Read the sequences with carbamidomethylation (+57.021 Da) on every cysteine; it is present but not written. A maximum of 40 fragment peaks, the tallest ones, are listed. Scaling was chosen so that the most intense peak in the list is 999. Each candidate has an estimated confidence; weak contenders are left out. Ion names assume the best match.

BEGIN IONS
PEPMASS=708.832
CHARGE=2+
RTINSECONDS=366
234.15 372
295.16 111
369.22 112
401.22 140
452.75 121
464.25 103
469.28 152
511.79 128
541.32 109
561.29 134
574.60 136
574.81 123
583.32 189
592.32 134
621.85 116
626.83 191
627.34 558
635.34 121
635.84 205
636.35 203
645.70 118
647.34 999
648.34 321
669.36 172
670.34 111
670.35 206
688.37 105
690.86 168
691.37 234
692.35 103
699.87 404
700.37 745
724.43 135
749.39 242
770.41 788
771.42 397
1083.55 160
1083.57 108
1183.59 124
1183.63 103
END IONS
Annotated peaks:
234.15: y2
647.34: y6
469.28: b4
669.36: b6
770.41: b7
1183.59: b11
592.32: b11^2
699.87: prec-18^2
648.34: y6+i
771.42: b7+i
Putative IDs: {"KPENAETPSQTSQ": "99%"}
Mods: none
Theoretical neutral mass: 1415.6529 Da
Observed mass: 1415.649 Da
Specificity: one end was not made by the enzyme
Order not shown by the fragments: K1-N4, A5-E6, P8-T11, S12-Q13

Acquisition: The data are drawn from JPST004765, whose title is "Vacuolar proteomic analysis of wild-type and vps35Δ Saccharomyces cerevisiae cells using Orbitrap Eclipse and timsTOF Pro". The analysed material came from Saccharomyces cerevisiae. Recorded for this sample: strain: BY4741; material: isolated vacuoles; genotype: wild type; time: stationary phase. Enzyme: trypsin. Fragments were measured at unit resolution, so match them within 0.5 m/z.